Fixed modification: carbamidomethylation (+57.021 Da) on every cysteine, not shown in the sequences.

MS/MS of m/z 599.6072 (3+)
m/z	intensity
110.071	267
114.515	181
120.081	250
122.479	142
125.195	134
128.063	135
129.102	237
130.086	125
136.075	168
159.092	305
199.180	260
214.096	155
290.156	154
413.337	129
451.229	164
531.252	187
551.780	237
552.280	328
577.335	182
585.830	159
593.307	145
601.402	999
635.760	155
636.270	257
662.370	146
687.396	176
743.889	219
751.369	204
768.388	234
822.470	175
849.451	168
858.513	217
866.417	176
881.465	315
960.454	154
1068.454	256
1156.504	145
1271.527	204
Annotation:
* 451.23 = y(3)
* 751.37 = y(6)
* 1068.45 = y(9)
* 635.76 = y(11)++
* 199.18 = a(2)
* 120.08 = immonium F
* 159.09 = immonium W
Interpretation: LIWNSDSDDGKDFER
Conf.: probable
Other contenders: -
Precursor mass error: -0.9 ppm
From protein: Ribosome-releasing factor 2, mitochondrial (Gfm2, Q5BJP6)
Location: 244-258
Protein's organism: Rattus norvegicus
Observed mass: 1795.800 Da
Stretches of unproven order: L1-N4, S5-D6, S7-D9, G10-D12, F13-R15

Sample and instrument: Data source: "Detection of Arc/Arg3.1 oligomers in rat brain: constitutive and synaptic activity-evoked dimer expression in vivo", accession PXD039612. The biological source of the sample is Rattus norvegicus. The digest was prepared with trypsin. Instrument: Orbitrap Exploris 480; fragmentation: HCD.